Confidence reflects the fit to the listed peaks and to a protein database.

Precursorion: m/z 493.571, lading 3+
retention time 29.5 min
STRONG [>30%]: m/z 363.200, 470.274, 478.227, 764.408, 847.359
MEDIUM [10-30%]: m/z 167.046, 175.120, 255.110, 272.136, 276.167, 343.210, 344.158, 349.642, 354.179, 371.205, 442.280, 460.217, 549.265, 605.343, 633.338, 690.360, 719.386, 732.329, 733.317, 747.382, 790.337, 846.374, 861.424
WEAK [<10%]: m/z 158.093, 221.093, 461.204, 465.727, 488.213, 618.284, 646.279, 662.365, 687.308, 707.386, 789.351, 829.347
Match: DRVVYGGNS(-h2o)ADSTR
Estimated probability: 0.90
Other contenders: none
PTMs: dehydration on S9; Cleavages seen: 12 of 13; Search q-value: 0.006; Stretches of unproven order: D1-R2
Peak labels: 478.23 -> y4 | 470.27 -> b4 | 363.20 -> y3 | 175.12 -> y1 | 633.34 -> b5 | 442.28 -> a4 | 747.38 -> b7 | 371.21 -> b3 | 690.36 -> b6 | 549.27 -> y5 | 272.14 -> b2 | 255.11 -> b2-NH3 | 605.34 -> a5 | 861.42 -> b8 | 460.22 -> y4-H2O | 846.37 -> y9 | 732.33 -> y7 | 343.21 -> a3 | 276.17 -> y2 | 354.18 -> b3-NH3 | 719.39 -> a7 | 158.09 -> y1-NH3 | 465.73 -> b9++ | 461.20 -> y4-NH3 | 618.28 -> y6 | 829.35 -> y9-NH3 | 662.37 -> a6 | 789.35 -> y8 | 221.09 -> int. YG

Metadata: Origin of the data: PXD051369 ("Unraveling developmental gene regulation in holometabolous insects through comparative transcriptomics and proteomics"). This one is from Bombyx mori. Sample details: material: whole animal; time: pupa, day 3 post-pupation; stage: pupa. Enzymatic digestion was performed using trypsin. Setup: Orbitrap Exploris 480, HCD.